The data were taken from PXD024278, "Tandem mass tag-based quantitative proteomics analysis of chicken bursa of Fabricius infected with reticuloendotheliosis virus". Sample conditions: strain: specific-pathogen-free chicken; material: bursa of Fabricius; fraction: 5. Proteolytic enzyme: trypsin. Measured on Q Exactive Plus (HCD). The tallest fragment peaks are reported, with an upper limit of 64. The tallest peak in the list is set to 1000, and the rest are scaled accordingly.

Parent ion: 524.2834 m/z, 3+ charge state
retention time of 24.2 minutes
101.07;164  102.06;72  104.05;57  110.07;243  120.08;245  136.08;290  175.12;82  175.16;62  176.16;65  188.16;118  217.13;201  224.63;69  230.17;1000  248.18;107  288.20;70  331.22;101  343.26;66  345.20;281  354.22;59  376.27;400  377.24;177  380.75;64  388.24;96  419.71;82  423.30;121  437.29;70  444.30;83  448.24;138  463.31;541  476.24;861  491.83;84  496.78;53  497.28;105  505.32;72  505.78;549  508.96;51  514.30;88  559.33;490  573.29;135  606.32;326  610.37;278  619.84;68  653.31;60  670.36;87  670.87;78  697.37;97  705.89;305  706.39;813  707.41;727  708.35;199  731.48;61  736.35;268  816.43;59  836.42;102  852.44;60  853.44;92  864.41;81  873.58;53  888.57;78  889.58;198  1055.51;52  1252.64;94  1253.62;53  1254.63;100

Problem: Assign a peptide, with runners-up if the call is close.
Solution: {"(+229.16)-DMPYQPFSK(+229.16)": "99%"}

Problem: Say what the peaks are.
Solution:
- 101.07: Q immonium
- 104.05: M immonium
- 120.08: F immonium
- 136.08: Y immonium
- 230.17: whole tag
- 345.20: b1
- 354.22: y4++
- 376.27: y1
- 448.24: a2
- 463.31: y2
- 476.24: b2
- 573.29: b3
- 610.37: y3
- 736.35: b4
- 836.42: a5
- 864.41: b5

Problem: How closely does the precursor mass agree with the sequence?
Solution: Calculated m/z 524.2828 implies an error of +1.1 ppm.

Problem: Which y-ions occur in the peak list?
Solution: y1, y2, y3 and y4.

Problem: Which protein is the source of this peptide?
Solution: Eukaryotic translation initiation factor 3 subunit D (EIF3D, F1NCE1), residues 27 to 35; it is shared, with other genes numbering 1.